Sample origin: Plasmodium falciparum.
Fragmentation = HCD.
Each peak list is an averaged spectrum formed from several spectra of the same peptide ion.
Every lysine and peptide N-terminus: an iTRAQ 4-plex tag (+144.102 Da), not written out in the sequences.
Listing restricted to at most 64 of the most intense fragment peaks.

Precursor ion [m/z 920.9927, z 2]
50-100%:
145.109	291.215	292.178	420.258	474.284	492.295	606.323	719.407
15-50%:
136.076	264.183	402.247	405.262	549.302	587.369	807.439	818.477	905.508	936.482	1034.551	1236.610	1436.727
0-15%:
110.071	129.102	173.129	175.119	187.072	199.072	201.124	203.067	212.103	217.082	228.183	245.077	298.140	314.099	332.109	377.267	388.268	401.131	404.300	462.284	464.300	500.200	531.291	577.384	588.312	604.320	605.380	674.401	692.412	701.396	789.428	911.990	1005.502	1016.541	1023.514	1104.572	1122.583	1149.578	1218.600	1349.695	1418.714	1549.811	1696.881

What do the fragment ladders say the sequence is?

The precursor at m/z 920.9927, charge 2+, has a neutral mass of 1839.971 Da.

For the y series, read from the C-terminus and start from water plus a proton (19.018):
y1 291.215: +272.197 = K(+144.10)
y2 420.258: +129.043 = E
y3 549.302: +129.044 = E
y4 606.323: +57.021 = G
y5 719.407: +113.084 = L/I
y6 818.477: +99.070 = V
y7 905.508: +87.031 = S
y8 1034.551: +129.043 = E
y9 1149.578: +115.027 = D
y10 1236.610: +87.032 = S
y11 1349.695: +113.085 = L/I
y12 1436.727: +87.032 = S
y13 1549.811: +113.084 = L/I
Last y ion to whole peptide (MH+): 291.17 = F with the terminal +144.10

b ions, from the N-terminus, starting at a proton (1.007):
b1 292.178: +291.171 = F with the terminal +144.10
b2 405.262: +113.084 = L/I
b3 492.295: +87.033 = S
b4 605.380: +113.085 = L/I
b5 692.412: +87.032 = S
b6 807.439: +115.027 = D
b7 936.482: +129.043 = E
b8 1023.514: +87.032 = S
b9 1122.583: +99.069 = V

FLSLSDESVLGEEK is the matched peptide, and its calculated mass is 1839.971 Da. The masses do not tell L from I, so that choice is not read from the ladders.

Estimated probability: 99%
Peak labels: y1+ 291.215, y2+ 420.258, y3+ 549.302, y4+ 606.323, y5+ 719.407, y6+ 818.477, y7+ 905.508, y8+ 1034.551, y9+ 1149.578, y10+ 1236.610, y11+ 1349.695, y12+ 1436.727, y13+ 1549.811, b1+ 292.178, b2+ 405.262, b3+ 492.295, b4+ 605.380, b5+ 692.412, b6+ 807.439, b7+ 936.482, b8+ 1023.514, b9+ 1122.583, y2-H2O+ 402.247, y3-H2O+ 531.291, y4-H2O+ 588.312, y5-H2O+ 701.396, y8-H2O+ 1016.541, y10-H2O+ 1218.600, y12-H2O+ 1418.714, b3-H2O+ 474.284, b4-H2O+ 587.369, b5-H2O+ 674.401, b6-H2O+ 789.428, b8-H2O+ 1005.502, b9-H2O+ 1104.572, a1+ 264.183, a2+ 377.267, a3+ 464.300, a4+ 577.384, prec-H2O++ 911.990, LS-CO internal 173.129, GE internal 187.072, ES-H2O internal 199.072, LS internal 201.124, SD internal 203.067, ES internal 217.082, DE internal 245.077, SDE-H2O internal 314.099, SDE internal 332.109, tag ion 145.109